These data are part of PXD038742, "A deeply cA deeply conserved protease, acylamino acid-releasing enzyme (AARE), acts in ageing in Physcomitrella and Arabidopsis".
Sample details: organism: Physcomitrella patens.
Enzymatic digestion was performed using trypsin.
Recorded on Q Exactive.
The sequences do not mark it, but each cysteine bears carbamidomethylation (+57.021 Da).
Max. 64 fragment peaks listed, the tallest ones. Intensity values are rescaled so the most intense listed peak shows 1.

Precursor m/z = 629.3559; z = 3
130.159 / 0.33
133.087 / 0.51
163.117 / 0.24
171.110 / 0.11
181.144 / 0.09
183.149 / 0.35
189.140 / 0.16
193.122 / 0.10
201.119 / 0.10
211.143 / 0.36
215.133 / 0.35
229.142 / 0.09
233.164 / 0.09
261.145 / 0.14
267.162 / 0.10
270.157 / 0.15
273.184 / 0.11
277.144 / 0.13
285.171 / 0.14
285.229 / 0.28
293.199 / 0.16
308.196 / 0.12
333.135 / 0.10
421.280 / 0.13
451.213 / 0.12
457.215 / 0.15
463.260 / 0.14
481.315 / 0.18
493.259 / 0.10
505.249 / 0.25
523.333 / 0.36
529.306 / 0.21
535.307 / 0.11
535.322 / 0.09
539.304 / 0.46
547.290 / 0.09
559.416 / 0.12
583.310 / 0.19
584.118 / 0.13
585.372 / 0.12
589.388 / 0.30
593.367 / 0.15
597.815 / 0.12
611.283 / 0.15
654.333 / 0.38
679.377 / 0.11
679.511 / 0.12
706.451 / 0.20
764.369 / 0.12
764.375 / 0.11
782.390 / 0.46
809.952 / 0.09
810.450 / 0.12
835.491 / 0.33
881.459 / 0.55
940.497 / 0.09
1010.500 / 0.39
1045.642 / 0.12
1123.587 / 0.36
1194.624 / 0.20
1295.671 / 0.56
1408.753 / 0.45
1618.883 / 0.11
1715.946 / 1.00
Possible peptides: {"GLPPILTALEVQDHNLR": "99%"}
Elemental formula: C84H140N24O25 | Error: +2.0 ppm | Explained intensity: 43% | Bond coverage: 11 of 16 | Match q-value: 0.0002 | Precursor neutral mass: 1885.046 Da | Order not fixed by the main ion series: G1-L2, P4-I5, H14-R17
Peaks accounted for: {"y4^2+": 270.157, "int. LPP": 308.196, "int. LPPI": 421.280, "y4": 539.304, "int. PPILTA": 593.367, "y10^2+": 597.815, "y5": 654.333, "y6-18": 764.375, "y6": 782.390, "y14^2+": 809.952, "y14^2+ iso1": 810.450, "y7": 881.459, "y8": 1010.500, "y9": 1123.587, "y10": 1194.624, "y11": 1295.671, "y12": 1408.753, "y14": 1618.883, "y15": 1715.946}